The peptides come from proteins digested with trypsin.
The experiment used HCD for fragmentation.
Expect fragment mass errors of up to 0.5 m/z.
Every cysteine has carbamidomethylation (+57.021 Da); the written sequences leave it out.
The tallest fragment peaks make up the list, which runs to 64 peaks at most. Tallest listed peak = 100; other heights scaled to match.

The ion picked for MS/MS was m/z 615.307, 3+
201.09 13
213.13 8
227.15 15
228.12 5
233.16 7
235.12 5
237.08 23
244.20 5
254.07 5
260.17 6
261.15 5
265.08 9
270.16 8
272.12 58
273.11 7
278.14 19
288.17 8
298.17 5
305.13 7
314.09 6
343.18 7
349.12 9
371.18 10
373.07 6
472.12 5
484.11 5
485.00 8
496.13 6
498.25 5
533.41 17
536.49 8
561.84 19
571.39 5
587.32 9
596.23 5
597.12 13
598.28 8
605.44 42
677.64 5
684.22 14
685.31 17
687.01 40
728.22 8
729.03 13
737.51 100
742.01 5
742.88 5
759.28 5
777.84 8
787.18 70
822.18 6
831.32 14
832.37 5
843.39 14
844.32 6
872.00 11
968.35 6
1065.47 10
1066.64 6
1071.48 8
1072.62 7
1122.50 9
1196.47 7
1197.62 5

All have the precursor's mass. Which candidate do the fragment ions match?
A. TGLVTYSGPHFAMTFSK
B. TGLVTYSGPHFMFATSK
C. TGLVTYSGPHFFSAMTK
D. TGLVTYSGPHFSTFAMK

Candidate D: TGLVTYSGPHFSTFAMK.

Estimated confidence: 99%
Fragment assignments: 278.14: y2+; 349.12: y3+; 496.13: y4+; 597.12: y5+; 684.22: y6+; 831.32: y7+; 968.35: y8+; 485.00: y8++; 1065.47: y9+; 533.41: y9++; 1122.50: y10+; 561.84: y10++; 605.44: y11++; 687.01: y12++; 737.51: y13++; 787.18: y14++; 843.39: y15++; 872.00: y16++; 272.12: b3+; 371.18: b4+; 472.12: b5+; 260.17: y2-H2O+; 596.23: y11-H2O++; 777.84: y14-H2O++; 254.07: b3-H2O+; 498.25: b10-H2O++; 244.20: a3+; 832.37: y7+ M+1; 1066.64: y9+ M+1